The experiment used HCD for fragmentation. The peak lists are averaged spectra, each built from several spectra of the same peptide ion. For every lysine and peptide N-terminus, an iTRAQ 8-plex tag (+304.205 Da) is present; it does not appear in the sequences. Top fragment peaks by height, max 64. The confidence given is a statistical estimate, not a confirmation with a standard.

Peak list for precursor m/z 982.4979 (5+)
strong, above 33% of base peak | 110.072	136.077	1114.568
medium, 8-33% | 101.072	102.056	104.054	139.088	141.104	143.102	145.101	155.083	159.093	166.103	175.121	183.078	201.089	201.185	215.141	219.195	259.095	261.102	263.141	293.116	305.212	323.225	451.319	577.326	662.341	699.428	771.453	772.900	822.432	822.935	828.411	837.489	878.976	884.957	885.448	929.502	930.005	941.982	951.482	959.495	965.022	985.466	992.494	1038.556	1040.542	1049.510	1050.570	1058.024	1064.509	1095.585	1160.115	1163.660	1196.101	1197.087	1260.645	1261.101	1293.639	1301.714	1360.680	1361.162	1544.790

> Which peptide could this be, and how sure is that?
#1 GSQMQDLTQPQHINTMLYEAELFATLVDEHLVDHPGLAVSR (almost certain, 99%)

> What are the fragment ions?
imm(Q): 101.072
imm(E): 102.056
imm(M): 104.054
imm(H): 110.072
imm(Y): 136.077
int(PG): 155.083
y1: 175.121
int(EA-H2O): 183.078
int(EA): 201.089
int(LT): 215.141
int(YE): 293.116
tag ion: 305.212
b3: 577.326
y7: 699.428
y14²⁺: 772.900
y15²⁺: 822.432
y15²⁺+i: 822.935
b12²⁺: 828.411
y16²⁺: 878.976
b13²⁺: 884.957
b13²⁺+i: 885.448
y17²⁺: 929.502
y17²⁺+i: 930.005
b14²⁺: 941.982
y18²⁺: 965.022
b15²⁺: 992.494
y19²⁺: 1038.556
b16-NH3²⁺: 1049.510
y10: 1050.570
b16²⁺: 1058.024
b17²⁺: 1114.568
y11: 1163.660
b18²⁺: 1196.101
b9: 1293.639
b21²⁺: 1360.680
b21²⁺+i: 1361.162
y14: 1544.790

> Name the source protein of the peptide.
Uncharacterized oxidoreductase YgjR (ygjR, P42599), residues 264 to 304.

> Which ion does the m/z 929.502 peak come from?
m/z 929.502 = y17²⁺; the last 17 residues (TLVDEHLVDHPGLAVSR), charge 2+.

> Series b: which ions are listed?
b3, b9, b12, b13, b14, b15, b16, b17, b18 and b21.